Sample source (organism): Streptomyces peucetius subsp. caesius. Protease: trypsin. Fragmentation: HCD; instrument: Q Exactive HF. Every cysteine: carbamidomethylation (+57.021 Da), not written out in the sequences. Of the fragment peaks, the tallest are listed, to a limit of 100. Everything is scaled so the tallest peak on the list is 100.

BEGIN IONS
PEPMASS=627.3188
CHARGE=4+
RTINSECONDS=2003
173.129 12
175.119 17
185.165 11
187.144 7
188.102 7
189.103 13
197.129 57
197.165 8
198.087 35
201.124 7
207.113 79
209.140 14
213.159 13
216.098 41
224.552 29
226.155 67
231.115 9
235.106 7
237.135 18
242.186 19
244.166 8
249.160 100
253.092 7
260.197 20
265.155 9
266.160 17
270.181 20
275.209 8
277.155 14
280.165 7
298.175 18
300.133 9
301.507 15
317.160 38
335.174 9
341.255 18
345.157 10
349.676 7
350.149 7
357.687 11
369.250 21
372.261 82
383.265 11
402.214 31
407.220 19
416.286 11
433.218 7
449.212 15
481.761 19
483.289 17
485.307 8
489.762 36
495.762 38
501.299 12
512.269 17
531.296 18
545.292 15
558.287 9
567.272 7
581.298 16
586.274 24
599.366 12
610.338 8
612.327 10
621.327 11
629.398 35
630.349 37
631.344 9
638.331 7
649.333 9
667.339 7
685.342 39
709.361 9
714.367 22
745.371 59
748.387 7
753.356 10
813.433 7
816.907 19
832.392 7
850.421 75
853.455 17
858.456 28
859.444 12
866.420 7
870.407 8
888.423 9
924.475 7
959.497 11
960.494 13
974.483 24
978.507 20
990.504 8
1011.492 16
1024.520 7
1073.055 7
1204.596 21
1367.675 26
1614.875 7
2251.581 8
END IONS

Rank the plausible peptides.
- GASFPVTVDHKYGSTTIDEEPKK (99%)

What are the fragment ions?
a3 188.102; b3-H2O 198.087; b3 216.098; y2 275.209; int. PVT-H2O 280.165; int. PVT 298.175; b4-H2O 345.157; y3 372.261; y11+++ 402.214; y4-H2O 483.289; y4 501.299; int. PVTVD 512.269; y5-H2O 612.327; y5 630.349; int. PVTVDH 649.333; y6 745.371; y13++ 748.387; y14++ 816.907; y7 858.456; y8 959.497; y8 M+1 960.494; y17++ 974.483; b10 1011.492; y11 1204.596; y12 1367.675

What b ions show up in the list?
b3 and b10.

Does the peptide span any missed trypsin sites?
Uncut after K11 and K22; total 2.

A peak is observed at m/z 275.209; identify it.
At m/z 275.209: y2, corresponding to the last 2 residues (KK), charge 1+.

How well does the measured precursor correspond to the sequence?
Taking 627.3170 as the calculated m/z, the error equals +2.9 ppm.